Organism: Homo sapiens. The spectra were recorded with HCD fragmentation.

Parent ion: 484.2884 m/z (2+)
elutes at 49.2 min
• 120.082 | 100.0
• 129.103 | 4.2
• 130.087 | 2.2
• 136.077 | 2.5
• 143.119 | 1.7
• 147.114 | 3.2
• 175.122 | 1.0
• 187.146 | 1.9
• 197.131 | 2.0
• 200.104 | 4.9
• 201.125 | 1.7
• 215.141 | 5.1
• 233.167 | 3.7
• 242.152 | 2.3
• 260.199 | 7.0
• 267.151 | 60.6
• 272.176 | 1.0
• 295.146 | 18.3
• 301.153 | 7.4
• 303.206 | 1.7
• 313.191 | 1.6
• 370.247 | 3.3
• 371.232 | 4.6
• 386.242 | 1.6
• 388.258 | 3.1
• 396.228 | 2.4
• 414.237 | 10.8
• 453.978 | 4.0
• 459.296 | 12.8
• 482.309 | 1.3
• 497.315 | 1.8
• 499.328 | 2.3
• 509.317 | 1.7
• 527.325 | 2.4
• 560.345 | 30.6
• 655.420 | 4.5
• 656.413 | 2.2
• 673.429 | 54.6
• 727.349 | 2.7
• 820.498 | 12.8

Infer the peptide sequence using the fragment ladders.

The precursor's neutral mass is 966.562 Da, given m/z 484.2884 and charge 2+.

In the y series, reading runs from the C-terminus and begins at water plus a proton (19.018):
y1 147.114: +128.096 = K
y2 260.199: +113.085 = L/I
y3 388.258: +128.059 = Q
y4 459.296: +71.038 = A
y5 560.345: +101.049 = T
y6 673.429: +113.084 = L/I
y7 820.498: +147.069 = F
Spacing between the final y ion and MH+: 147.07 = F

The matching sequence is FFLTAQLK, which has a calculated mass of 966.554 Da. The masses do not tell L from I, so that choice is not read from the ladders.

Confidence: very high
Peak labels:
imm(F)	120.082
y1-H2O	129.103
y1-NH3	130.087
y1	147.114
int(LT-CO)	187.146
int(LT-H2O)	197.131
int(AQ)	200.104
int(LT)	215.141
int(QL)	242.152
y2	260.199
a2	267.151
b2	295.146
int(TAQ)	301.153
int(AQL)	313.191
y3-H2O	370.247
y3-NH3	371.232
y3	388.258
int(LTAQ)	414.237
y4	459.296
y5	560.345
y6-H2O	655.420
y6	673.429
y7	820.498